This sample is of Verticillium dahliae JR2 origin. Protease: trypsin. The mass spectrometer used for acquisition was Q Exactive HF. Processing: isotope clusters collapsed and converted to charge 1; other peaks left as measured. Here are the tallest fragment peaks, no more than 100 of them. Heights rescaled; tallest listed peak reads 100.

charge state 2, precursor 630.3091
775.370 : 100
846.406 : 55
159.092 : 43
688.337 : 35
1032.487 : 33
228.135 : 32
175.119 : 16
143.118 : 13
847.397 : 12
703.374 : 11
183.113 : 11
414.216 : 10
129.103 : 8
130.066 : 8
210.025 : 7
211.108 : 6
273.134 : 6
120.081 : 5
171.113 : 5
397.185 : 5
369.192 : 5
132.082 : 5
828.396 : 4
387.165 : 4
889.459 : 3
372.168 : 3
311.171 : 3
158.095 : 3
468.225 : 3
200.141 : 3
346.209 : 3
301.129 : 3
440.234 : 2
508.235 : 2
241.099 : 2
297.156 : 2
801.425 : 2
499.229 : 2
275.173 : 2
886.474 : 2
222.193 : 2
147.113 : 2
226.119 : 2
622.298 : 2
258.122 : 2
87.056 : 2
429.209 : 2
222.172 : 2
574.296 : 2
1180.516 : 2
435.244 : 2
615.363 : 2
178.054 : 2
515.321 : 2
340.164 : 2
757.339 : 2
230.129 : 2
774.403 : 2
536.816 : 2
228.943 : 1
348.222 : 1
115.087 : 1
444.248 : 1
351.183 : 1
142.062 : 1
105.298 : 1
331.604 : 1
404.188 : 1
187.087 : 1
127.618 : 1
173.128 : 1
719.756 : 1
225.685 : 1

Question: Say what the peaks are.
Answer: 175.119 [y1 +R]; 404.188 [y3 +ND]; 574.296 [y5 +GI]; 688.337 [y7 +GG]; 775.370 [y8 +S]; 846.406 [y9 +A]; 1032.487 [y10 +W]; 228.135 [b2 +LN]; 414.216 [b3 +W]; 158.095 [y1-17]; 387.165 [y3-17]; 828.396 [y9-18]; 508.235 [y10-17^2+]; 211.108 [b2-17]; 397.185 [b3-17]; 468.225 [b4-17]; 200.141 [a2]; 143.118 [int(GI-28)]; 171.113 [int(GI)]; 230.129 [int(WA-28)]; 258.122 [int(WA)]; 273.134 [int(NW-28)]; 301.129 [int(NW)]; 372.168 [int(NWA)]; 87.056 [N immonium]; 159.092 [W immonium]

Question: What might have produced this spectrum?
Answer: LNWASGGGINDR
Certainty: near certain, 99%
Other possibilities: none found

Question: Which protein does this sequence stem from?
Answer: RRM domain-containing protein (BJF96_g6389, A0AA44WGF2), residues 125 to 136 (shared; other genes: 1).

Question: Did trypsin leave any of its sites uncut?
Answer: No.